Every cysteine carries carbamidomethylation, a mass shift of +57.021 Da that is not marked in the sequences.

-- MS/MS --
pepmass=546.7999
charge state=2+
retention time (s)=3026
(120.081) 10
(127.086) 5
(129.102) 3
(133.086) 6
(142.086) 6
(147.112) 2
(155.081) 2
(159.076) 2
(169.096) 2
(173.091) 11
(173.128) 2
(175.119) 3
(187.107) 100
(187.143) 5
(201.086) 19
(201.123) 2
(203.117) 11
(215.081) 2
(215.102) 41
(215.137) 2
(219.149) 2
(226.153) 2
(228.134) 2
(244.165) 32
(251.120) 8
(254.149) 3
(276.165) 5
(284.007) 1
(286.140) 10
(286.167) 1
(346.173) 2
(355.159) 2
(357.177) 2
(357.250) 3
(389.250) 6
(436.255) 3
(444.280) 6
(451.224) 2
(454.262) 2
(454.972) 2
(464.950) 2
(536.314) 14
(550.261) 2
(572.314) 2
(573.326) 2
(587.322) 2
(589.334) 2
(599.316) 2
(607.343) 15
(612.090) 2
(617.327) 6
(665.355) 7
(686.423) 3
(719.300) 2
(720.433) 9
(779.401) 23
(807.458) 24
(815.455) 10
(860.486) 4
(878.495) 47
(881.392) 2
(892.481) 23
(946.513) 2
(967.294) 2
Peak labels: 187.11 is a2; 878.50 is y8; 215.10 is b2; 244.17 is y2; 807.46 is y7; 607.34 is y5; 286.14 is b3; 720.43 is y6; 444.28 is y4; 860.49 is y8-H2O; 129.10 is y1-H2O; 357.25 is y3; 226.15 is y2-H2O; 173.13 is SL-CO internal; 355.16 is b4-H2O; 147.11 is y1; 159.08 is AS internal; 589.33 is y5-H2O; 201.12 is SL internal
Hits:
#1 DVASLYSLPK [0.99]
Modifications: none | Formula: C50H81N11O16 | Theoretical neutral mass: 1091.5863 Da | Error: -0.9 ppm | Share of listed intensity explained: 57% | Bond coverage: 8 of 9 | From protein: BTB/POZ domain-containing protein 9 (BTBD9, Q96Q07) | Residues whose order the peaks leave open: D1-V2

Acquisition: The biological source of the sample is Homo sapiens. Precursors were fragmented using HCD.